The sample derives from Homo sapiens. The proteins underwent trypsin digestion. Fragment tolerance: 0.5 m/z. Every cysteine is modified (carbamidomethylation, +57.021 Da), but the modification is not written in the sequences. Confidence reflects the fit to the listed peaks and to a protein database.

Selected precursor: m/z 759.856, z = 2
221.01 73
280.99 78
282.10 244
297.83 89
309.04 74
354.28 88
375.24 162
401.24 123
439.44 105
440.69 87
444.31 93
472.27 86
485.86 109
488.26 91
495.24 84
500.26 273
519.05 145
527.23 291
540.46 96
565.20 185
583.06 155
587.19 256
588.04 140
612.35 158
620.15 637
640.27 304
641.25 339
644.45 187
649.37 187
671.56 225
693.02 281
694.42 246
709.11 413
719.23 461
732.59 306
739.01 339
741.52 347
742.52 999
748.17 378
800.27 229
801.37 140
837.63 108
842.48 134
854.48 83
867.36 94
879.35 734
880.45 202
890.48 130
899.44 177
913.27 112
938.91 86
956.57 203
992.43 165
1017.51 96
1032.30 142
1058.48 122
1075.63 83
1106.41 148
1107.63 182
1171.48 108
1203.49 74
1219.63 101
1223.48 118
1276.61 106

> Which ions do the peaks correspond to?
y6 620.15, y7 +V 719.23, y8 +C 879.35, y9 +I 992.43, y10 +N 1106.41, y11 +L 1219.63, b4 527.23, b5 +I 640.27, b6 +C 800.27, b7 +V 899.44, b2-H2O 282.10, a5 612.35, b6 13C 801.37, y8 13C 880.45

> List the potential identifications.
(+26.02)-LCLNICVGESGDR, strong

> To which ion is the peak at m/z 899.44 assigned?
The peak at m/z 899.44 belongs to b7, i.e. the first 7 residues (LCLNICV), charge 1+.

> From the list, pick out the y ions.
y6, y7, y8, y9, y10 and y11.